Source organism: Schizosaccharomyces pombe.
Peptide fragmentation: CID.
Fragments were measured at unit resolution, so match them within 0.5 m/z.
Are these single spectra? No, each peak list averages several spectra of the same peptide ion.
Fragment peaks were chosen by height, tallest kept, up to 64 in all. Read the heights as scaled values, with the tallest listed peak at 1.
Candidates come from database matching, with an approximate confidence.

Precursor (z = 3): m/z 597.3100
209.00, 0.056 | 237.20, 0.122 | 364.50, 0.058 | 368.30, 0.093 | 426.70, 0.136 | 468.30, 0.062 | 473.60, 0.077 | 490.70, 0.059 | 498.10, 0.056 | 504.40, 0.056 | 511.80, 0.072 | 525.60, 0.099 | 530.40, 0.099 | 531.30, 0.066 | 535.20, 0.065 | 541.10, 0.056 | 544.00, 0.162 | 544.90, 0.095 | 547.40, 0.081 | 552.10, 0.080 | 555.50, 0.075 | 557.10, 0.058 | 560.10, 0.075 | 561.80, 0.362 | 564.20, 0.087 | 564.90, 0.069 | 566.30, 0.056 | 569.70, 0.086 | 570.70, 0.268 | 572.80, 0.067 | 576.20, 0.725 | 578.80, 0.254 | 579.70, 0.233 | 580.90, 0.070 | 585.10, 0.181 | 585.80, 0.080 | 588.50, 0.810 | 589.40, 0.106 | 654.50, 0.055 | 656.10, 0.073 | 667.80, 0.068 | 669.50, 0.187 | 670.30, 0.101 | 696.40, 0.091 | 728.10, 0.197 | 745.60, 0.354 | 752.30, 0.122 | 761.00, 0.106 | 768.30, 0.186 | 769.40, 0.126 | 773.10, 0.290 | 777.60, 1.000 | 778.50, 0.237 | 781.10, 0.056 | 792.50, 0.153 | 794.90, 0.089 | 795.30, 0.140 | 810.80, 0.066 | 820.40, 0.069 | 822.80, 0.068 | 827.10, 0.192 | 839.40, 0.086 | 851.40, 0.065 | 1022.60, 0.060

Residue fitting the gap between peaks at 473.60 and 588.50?
Between the peaks lies a gap of 114.90, matching aspartate (D), for which the residue mass is 115.03.

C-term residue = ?
It is lysine (K).

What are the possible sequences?
HVVFGEVTEGM(+15.99)DVVKK
Assignment confidence: confident

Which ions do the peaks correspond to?
777.60: y14++
588.50: y5
728.10: y13++
827.10: y15++
669.50: b6
792.50: y7
237.20: b2
589.40: y5 isotope
368.30: y6++
473.60: y4
511.80: y9++
822.80: b15++
1022.60: y9
654.50: y12++

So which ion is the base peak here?
The ion y14++ gives the peak at m/z 777.60; it corresponds to the last 14 residues (VFGEVTEGMDVVKK), charge 2+.

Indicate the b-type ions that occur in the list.
b2, b6 and b15.